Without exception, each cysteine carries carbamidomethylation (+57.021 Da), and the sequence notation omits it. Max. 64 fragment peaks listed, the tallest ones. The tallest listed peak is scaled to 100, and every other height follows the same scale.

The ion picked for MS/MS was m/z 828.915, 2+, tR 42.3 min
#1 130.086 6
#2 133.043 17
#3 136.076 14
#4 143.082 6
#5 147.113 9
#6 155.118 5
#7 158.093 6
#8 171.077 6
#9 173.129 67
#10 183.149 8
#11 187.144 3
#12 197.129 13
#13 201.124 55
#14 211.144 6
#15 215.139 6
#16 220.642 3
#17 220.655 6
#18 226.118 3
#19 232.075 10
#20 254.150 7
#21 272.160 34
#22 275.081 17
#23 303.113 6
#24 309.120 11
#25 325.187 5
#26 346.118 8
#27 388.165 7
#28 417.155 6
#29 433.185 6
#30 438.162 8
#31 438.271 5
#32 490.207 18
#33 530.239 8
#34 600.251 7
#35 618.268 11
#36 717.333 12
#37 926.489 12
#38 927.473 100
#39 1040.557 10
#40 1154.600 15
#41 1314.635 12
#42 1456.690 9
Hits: {"TVAACNLPIVQ(+0.98)GPCR": "65%"}
Marked peaks:
- 618.268: y5
- 717.333: y6
- 927.473: y8
- 1040.557: y9
- 1154.600: y10
- 1314.635: y11
- 1456.690: y13
- 201.124: b2
- 272.160: b3
- 158.093: y1-17
- 254.150: b3-18
- 325.187: b4-18
- 600.251: b6-17
- 173.129: a2
- 143.082: int AA
- 183.149: int LP-28
- 211.144: int LP
- 232.075: int AC
- 275.081: int CN
- 303.113: int AAC
- 346.118: int ACN
- 388.165: int CNL
- 417.155: int AACN
- 438.271: int NLPI
- 133.043: Imm-C(cam)

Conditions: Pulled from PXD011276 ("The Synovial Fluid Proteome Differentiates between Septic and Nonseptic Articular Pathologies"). Species of origin: Equus caballus. The sample: material: synovial fluid; health: healthy; collection: post mortem, abattoir; extract: ProteoMiner low-abundance protein enrichment, on-bead tryptic digest. The proteins were cleaved with trypsin. Measured on Q Exactive.